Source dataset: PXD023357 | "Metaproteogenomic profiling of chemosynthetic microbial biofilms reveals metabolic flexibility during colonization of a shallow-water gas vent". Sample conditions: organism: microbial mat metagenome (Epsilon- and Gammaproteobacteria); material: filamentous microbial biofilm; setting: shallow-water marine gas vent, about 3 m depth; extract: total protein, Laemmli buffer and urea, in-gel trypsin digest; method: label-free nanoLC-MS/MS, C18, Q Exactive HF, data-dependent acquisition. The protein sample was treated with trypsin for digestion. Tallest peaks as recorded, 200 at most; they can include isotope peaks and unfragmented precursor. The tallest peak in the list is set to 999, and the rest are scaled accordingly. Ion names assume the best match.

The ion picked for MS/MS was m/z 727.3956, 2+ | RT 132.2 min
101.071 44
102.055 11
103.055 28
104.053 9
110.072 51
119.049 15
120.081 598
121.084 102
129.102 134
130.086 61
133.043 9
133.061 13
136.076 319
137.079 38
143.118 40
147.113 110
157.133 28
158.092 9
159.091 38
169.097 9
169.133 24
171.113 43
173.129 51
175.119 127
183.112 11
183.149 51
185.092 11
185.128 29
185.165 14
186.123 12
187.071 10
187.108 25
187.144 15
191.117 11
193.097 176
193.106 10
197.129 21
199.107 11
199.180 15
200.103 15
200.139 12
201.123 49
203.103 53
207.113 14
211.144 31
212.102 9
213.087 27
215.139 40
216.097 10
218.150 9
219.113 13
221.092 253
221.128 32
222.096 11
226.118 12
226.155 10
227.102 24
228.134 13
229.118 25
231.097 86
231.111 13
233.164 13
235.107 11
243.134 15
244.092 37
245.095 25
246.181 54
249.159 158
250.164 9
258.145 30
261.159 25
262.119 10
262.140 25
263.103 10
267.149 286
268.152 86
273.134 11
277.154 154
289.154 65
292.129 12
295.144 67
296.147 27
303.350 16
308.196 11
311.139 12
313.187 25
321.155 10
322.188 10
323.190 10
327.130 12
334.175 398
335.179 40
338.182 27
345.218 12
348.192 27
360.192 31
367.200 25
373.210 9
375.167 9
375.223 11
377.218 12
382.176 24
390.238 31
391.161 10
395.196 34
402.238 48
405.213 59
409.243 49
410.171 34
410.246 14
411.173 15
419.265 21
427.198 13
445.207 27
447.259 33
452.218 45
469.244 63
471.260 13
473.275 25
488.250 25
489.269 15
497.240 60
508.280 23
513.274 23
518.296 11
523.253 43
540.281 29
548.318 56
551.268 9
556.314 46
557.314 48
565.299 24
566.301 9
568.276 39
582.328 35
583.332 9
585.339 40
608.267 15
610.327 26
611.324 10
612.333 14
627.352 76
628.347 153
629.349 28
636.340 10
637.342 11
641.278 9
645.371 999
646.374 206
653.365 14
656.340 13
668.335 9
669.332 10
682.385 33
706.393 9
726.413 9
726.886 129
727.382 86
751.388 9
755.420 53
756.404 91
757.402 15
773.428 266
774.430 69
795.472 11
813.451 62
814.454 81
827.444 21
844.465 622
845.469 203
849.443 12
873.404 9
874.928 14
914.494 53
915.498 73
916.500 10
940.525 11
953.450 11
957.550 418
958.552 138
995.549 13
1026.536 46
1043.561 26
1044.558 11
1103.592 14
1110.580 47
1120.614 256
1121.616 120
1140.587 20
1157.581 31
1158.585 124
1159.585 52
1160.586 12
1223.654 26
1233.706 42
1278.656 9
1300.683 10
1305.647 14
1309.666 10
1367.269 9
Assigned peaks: 175.119 = y1, 338.182 = y2, 548.318 = y4, 645.371 = y5, 773.428 = y6, 844.465 = y7, 957.550 = y8, 1120.614 = y9, 1233.706 = y10, 221.092 = b2, 334.175 = b3, 497.240 = b4, 610.327 = b5, 158.092 = y1-17, 321.155 = y2-17, 628.347 = y5-17, 756.404 = y6-17, 827.444 = y7-17, 940.525 = y8-17, 1103.592 = y9-17, 193.097 = a2, 469.244 = a4, 582.328 = a5, 157.133 = int(LA-28), 183.149 = int(PL-28), 185.128 = int(LA), 200.103 = int(AQ), 211.144 = int(PL), 226.118 = int(QP), 249.159 = int(YL-28), 277.154 = int(YL), 308.196 = int(PPL), 313.187 = int(LAQ), 348.192 = int(YLA), 390.238 = int(LYL), 471.260 = int(PPLY), 101.071 = immonium Q, 136.076 = immonium Y, 137.079 = immonium Y iso1, 222.096 = b2 iso1, 250.164 = int(YL-28) iso1, 335.179 = b3 iso1, 583.332 = a5 iso1, 629.349 = y5-17 iso1, 646.374 = y5 iso1, 757.402 = y6-17 iso1, 774.430 = y6 iso1, 845.469 = y7 iso1, 958.552 = y8 iso1, 1121.616 = y9 iso1
Top hit: GYLYLAQPPLYR (prob. 0.99)
Chemical formula: C71H104N16O17
Matched intensity: 54%
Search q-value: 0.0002
Measured neutral mass: 1452.777 Da
Order taken from the database: G1-Y2, P9-L10